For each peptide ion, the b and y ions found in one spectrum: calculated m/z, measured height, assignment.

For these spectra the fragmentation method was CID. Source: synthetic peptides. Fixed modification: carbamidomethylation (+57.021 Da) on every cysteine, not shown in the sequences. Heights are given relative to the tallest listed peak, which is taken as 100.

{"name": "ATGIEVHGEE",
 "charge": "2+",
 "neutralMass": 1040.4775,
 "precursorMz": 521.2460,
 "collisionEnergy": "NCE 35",
 "ions": {"148.060": [2, "y(1)"],"173.092": [14, "b(2)"],"230.114": [2, "b(3)"],"277.103": [1, "y(2)"],"334.124": [3, "y(3)"],"343.198": [15, "b(4)"],"350.151": [1, "y(6)++"],"354.687": [1, "b(7)++"],"383.198": [2, "b(8)++"],"406.693": [2, "y(7)++"],"435.204": [21, "y(8)++"],"447.719": [15, "b(9)++"],"471.183": [19, "y(4)"],"472.240": [19, "b(5)"],"485.727": [29, "y(9)++"],"570.252": [26, "y(5)"],"571.309": [14, "b(6)"],"699.294": [73, "y(6)"],"708.367": [11, "b(7)"],"765.389": [2, "b(8)"],"812.378": [14, "y(7)"],"869.400": [100, "y(8)"],"894.432": [29, "b(9)"],"970.448": [2, "y(9)"]}}

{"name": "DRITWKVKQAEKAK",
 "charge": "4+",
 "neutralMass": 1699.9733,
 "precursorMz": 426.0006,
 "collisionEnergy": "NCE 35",
 "ions": {"147.113": [6, "y(1)"],"159.101": [17, "y(4)+++"],"193.113": [1, "b(3)++"],"218.150": [5, "y(2)"],"225.466": [1, "y(6)+++"],"238.147": [1, "y(4)++"],"243.637": [7, "b(4)++"],"268.164": [1, "y(7)+++"],"272.135": [11, "b(2)"],"273.666": [4, "y(5)++"],"300.508": [1, "b(7)+++"],"301.187": [7, "y(8)+++"],"336.677": [6, "b(5)++"],"337.695": [19, "y(6)++"],"343.206": [3, "b(8)+++"],"343.885": [7, "y(9)+++"],"346.245": [9, "y(3)"],"385.219": [24, "b(3)"],"385.893": [25, "b(9)+++"],"401.743": [17, "y(7)++"],"405.912": [26, "y(10)+++"],"409.572": [18, "b(10)+++"],"439.594": [6, "y(11)+++"],"450.259": [20, "b(7)++"],"451.277": [46, "y(8)++"],"452.586": [5, "b(11)+++"],"475.287": [18, "y(4)"],"486.267": [59, "b(4)"],"495.284": [39, "b(12)+++"],"514.306": [83, "b(8)++"],"515.324": [48, "y(9)++"],"518.963": [100, "b(13)+++"],"529.323": [14, "y(13)+++"],"546.325": [34, "y(5)"],"578.335": [6, "b(9)++"],"608.364": [13, "y(10)++"],"613.854": [5, "b(10)++"],"672.346": [49, "b(5)"],"674.383": [14, "y(6)"],"678.375": [10, "b(11)++"],"715.430": [1, "y(12)++"],"742.423": [2, "b(12)++"],"800.441": [12, "b(6)"],"802.478": [2, "y(7)"],"899.510": [8, "b(7)"],"901.547": [4, "y(8)"],"1027.605": [1, "b(8)"],"1029.641": [1, "y(9)"]}}

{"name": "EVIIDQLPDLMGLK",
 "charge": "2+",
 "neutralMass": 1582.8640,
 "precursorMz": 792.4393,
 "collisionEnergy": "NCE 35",
 "ions": {"229.118": [2, "b(2)"],"260.197": [6, "y(2)"],"317.218": [6, "y(3)"],"342.202": [15, "b(3)"],"387.215": [11, "y(7)++"],"443.757": [3, "y(8)++"],"448.259": [7, "y(4)"],"455.286": [10, "b(4)"],"561.343": [5, "y(5)"],"565.300": [12, "y(10)++"],"570.313": [7, "b(5)"],"676.370": [4, "y(6)"],"678.384": [11, "y(12)++"],"698.372": [12, "b(6)"],"727.918": [3, "y(13)++"],"773.423": [100, "y(7)"],"811.456": [26, "b(7)"],"886.507": [22, "y(8)"],"908.509": [2, "b(8)"],"1014.565": [11, "y(9)"],"1023.536": [3, "b(9)"],"1129.592": [29, "y(10)"],"1136.620": [3, "b(10)"],"1242.676": [13, "y(11)"],"1267.660": [5, "b(11)"],"1324.682": [11, "b(12)"],"1355.760": [3, "y(12)"],"1437.766": [6, "b(13)"],"1454.829": [4, "y(13)"]}}